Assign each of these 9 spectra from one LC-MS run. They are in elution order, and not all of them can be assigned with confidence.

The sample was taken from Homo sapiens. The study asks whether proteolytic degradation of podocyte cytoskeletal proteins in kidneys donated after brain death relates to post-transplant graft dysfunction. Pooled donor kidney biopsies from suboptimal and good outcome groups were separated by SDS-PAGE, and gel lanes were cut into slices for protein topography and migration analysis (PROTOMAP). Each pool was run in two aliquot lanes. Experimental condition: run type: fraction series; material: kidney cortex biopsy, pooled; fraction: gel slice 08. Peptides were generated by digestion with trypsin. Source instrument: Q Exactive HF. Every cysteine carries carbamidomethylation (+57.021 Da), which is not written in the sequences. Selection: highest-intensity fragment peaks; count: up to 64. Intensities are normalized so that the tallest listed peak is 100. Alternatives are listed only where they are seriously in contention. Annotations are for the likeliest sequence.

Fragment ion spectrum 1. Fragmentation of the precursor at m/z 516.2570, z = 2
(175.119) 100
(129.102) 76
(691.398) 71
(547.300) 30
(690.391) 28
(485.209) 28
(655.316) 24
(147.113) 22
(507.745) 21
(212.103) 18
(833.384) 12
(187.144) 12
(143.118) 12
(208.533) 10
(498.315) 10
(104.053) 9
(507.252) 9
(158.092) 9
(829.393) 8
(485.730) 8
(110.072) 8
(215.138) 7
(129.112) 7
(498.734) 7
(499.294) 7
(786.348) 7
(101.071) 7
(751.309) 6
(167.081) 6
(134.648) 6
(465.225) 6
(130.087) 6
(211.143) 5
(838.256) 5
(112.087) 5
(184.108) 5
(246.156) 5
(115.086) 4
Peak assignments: y1 +R = 175.119; y2 +A = 246.156; y5 +AVM = 547.300; y8 +GND = 833.384; b4 = 485.209; b6 +AV = 655.316; b7 +M = 786.348; y1-NH3 = 158.092; precursor-H2O++ = 507.252; precursor-NH3++ = 507.745; imm(M) = 104.053; imm(R-NH3) = 112.087; imm(R) = 129.112
Assignment: [+42.0106]-RGNDAVMAR - 0.80

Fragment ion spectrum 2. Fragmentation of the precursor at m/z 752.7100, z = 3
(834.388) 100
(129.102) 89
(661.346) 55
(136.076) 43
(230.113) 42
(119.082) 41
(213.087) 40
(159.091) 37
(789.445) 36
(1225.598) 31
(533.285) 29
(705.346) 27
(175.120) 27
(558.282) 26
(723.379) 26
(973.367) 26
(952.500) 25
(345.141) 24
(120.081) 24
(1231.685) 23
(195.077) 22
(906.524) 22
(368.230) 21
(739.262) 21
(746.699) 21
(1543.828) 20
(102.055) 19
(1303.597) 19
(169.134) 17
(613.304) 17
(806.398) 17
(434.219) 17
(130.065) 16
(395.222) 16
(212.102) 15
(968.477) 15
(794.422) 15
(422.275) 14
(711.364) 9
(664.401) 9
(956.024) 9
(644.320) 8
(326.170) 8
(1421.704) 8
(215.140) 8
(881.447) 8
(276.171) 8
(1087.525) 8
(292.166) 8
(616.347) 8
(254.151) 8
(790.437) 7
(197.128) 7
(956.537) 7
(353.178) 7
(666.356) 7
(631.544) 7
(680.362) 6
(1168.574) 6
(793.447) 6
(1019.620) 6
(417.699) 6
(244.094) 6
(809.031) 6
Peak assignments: y1 +R = 175.120; y3 +MQ = 434.219; y4 +V = 533.285; y5 +Q = 661.346; y6 +K = 789.445; y6++ = 395.222; y7 +Y = 952.500; y9 +SE = 1168.574; y10 +G = 1225.598; y10++ = 613.304; y12 +PV = 1421.704; y12++ = 711.364; b4 = 558.282; b5 +F = 705.346; b5++ = 353.178; b6 +E = 834.388; b6++ = 417.699; b9 +PVG = 1087.525; b11 +SE = 1303.597; y5-NH3 = 644.320; a6 = 806.398; precursor-NH3+++ = 746.699; int. PV-CO = 169.134; int. PV = 197.128; int. PVG = 254.151; int. YK = 292.166; int. EPV = 326.170; imm(E) = 102.055; imm(F) = 120.081; imm(Y) = 136.076; imm(W) = 159.091
Assignment: RTNWFEPVGSEYKQVMQR isolated at M+1 - 0.99
Modifications: none
Molecular formula: C100H151N29O29S
Calculated monoisotopic mass: 2254.0953 Da
Intensity explained: 53%
Protein: Dimethylglycine dehydrogenase, mitochondrial (DMGDH, Q9UI17)
Residues whose order the peaks leave open: R1-W4, P7-V8, S10-E11, M16-Q17

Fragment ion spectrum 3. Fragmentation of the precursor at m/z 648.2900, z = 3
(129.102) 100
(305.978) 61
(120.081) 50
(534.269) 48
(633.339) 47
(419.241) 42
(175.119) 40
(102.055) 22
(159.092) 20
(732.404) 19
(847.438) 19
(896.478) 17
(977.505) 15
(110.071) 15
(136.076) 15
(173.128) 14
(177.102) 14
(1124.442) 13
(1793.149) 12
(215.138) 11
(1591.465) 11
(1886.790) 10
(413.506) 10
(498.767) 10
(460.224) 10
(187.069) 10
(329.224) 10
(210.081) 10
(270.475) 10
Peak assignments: y1 +R = 175.119; y3 +ML = 419.241; y4 +D = 534.269; y5 +V = 633.339; y6 +V = 732.404; y7 +D = 847.438; a2 = 177.102; int. EG = 187.069; imm(E) = 102.055; imm(F) = 120.081
Assignment: GFKATDCEGEDVVDMLR isolated at M+1 - 0.90
Modifications: only the fixed ones
Molecular formula: C80H128N22O30S2
Calculated monoisotopic mass: 1940.8608 Da
Intensity explained: 45%
Protein: Hexokinase HKDC1 (HKDC1, Q2TB90)
Residues whose order the peaks leave open: G1-E10, M15-L16

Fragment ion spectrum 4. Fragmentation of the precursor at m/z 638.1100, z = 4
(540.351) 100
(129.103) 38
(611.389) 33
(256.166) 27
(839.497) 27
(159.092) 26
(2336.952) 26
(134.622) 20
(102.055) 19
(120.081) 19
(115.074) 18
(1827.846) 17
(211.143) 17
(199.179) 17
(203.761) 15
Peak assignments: y5 = 540.351; y6 +A = 611.389; y8 +EV = 839.497; b3 +AAI = 256.166; y1-H2O = 129.103; imm(E) = 102.055; imm(F) = 120.081; imm(W) = 159.092
Assignment: AAILWKPGAPFSIEEVEVAPPKAK isolated at M+1 - 0.60

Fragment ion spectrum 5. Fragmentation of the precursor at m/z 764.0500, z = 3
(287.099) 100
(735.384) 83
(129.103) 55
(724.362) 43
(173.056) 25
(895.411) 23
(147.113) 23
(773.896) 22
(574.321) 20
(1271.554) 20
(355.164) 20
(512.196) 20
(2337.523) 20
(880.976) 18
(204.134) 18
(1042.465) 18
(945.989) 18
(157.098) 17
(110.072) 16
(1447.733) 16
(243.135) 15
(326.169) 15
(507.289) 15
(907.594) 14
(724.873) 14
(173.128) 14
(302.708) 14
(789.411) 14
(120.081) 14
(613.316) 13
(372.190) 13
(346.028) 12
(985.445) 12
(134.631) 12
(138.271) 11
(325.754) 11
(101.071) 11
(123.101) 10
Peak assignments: y1 +K = 147.113; y2 +G = 204.134; y5 +EQL = 574.321; y13 = 1447.733; y13++ = 724.362; y14++ +V = 773.896; y16++ +IT = 880.976; b2 +DG = 173.056; b3 +N = 287.099; y1-H2O = 129.103; b5-NH3 = 512.196; imm(Q) = 101.071
Assignment: DGNIEITVGSDMKNQIEQLGK isolated at M+1 - 0.90
Modifications: none
Molecular formula: C95H161N27O36S
Calculated monoisotopic mass: 2288.1318 Da
Intensity explained: 45%
Protein: Alpha-aminoadipic semialdehyde synthase, mitochondrial (AASS, Q9UDR5)
Residues whose order the peaks leave open: D1-G2, I4-E5, I6-T7, G9-I16, E17-L19

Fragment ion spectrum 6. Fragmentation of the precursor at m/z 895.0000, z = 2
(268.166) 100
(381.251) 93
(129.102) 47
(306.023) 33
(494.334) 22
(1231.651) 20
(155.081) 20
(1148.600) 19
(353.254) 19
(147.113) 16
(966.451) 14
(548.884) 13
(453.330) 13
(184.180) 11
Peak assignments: y1 +K = 147.113; y10 = 1148.600; b2 +[+26.0157]-AG = 155.081; b3 +L = 268.166; b4 +I = 381.251; b5 +L = 494.334; y1-H2O = 129.102; a4 = 353.254
Assignment: [+26.0157]-AGLILFGNDDKM[+15.9949]LLVK - 0.40

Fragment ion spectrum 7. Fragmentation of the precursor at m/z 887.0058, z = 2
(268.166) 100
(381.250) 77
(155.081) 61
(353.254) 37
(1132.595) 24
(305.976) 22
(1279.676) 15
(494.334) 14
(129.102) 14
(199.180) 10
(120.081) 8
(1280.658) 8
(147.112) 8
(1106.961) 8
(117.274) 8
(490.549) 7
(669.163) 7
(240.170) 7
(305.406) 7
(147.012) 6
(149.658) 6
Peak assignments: y1 +K = 147.112; y10 = 1132.595; y11 +F = 1279.676; b2 +[+26.0157]-AG = 155.081; b3 +L = 268.166; b4 +I = 381.250; b5 +L = 494.334; y1-H2O = 129.102; a3 = 240.170; a4 = 353.254; imm(F) = 120.081
Assignment: [+26.0157]-AGLILFGNDDKMLLVK - 0.40

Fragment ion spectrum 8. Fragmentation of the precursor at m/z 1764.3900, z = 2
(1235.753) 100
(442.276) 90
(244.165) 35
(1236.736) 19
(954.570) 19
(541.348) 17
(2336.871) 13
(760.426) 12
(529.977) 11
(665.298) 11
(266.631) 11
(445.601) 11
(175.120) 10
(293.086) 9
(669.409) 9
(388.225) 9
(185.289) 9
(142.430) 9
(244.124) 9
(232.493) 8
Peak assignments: y1 +R = 175.120; y4 +PGL = 442.276; y5 +V = 541.348; y6 +Q = 669.409; y9 +LTA = 954.570; y12 +PLA = 1235.753
Assignment: AVENTVQEAVGQDEAVYMEEVPLALTAQVPGLR isolated at M+1 - 0.45 or AVEN[+0.9840]TVQEAVGQDEAVYMEEVPLALTAQVPGLR - 0.10

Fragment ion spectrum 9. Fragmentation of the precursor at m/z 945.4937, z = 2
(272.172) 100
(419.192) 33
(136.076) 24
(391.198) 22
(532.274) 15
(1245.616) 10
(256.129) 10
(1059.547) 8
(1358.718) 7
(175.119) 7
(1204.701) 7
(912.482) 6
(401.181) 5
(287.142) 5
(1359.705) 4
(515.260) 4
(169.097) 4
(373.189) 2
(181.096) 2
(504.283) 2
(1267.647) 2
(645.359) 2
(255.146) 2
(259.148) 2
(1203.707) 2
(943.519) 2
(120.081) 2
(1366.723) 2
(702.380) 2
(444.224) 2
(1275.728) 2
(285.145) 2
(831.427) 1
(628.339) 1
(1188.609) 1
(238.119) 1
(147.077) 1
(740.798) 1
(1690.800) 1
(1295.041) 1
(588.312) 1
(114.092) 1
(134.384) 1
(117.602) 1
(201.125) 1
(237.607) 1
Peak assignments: y1 +R = 175.119; y2 +P = 272.172; y4 +GD = 444.224; y5 +A = 515.260; y6 +I = 628.339; y9 +GNL = 912.482; y10 +F = 1059.547; y11 +E = 1188.609; y12 +G = 1245.616; y13 +L = 1358.718; b3 +[+42.0106]-VGG = 256.129; b4 +Y = 419.192; b5 +I = 532.274; b6 +L = 645.359; b7 +G = 702.380; b8 +E = 831.427; y2-NH3 = 255.146; b2-H2O = 181.096; b3-H2O = 238.119; b4-H2O = 401.181; a1 = 114.092; a4 = 391.198; a5 = 504.283; imm(F) = 120.081; imm(Y) = 136.076
Assignment: [+42.0106]-VGGYILGEFGNLIAGDPR - 0.90
Modifications: acetylation on the N-terminus
Molecular formula: C86H132N22O26
Calculated monoisotopic mass: 1888.9683 Da
Error: +2.4 ppm
Intensity explained: 86%
Residues whose order the peaks leave open: V1-G3, G10-L12, G15-D16